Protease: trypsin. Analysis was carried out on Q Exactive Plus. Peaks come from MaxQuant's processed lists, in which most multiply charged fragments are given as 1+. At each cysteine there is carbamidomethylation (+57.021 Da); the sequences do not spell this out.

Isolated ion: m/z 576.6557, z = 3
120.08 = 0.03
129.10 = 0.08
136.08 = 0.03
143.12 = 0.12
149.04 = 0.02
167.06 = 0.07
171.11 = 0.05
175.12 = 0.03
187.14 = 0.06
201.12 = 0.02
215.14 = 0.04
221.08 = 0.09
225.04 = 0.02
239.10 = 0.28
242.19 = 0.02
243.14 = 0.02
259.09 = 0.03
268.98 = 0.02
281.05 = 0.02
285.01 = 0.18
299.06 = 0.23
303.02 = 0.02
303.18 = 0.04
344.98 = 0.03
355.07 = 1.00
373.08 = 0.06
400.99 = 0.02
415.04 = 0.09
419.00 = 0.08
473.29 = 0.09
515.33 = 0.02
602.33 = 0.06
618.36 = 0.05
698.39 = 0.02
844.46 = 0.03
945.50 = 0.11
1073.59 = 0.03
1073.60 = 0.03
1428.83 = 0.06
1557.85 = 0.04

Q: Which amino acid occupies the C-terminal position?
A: Arginine, R.

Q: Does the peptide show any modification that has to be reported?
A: None.

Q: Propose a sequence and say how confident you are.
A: GLEELLKTELEGLGAR
Conf.: 99%
Close rivals: -

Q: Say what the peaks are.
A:
- a2, 143.12
- b2, 171.11
- y1, 175.12
- y3, 303.18
- y5, 473.29
- y6, 602.33
- y7-17, 698.39
- y8, 844.46
- y9, 945.50
- y10, 1073.59
- y14, 1557.85

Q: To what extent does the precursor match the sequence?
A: Theory gives m/z 576.6561; the error is then -0.7 ppm.

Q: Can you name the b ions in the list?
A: b2.

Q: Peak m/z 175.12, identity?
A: m/z: 175.12 | Ion: y1 | Description: the last residue (R), charge 1+

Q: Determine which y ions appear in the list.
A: y1, y3, y5, y6, y8, y9, y10 and y14.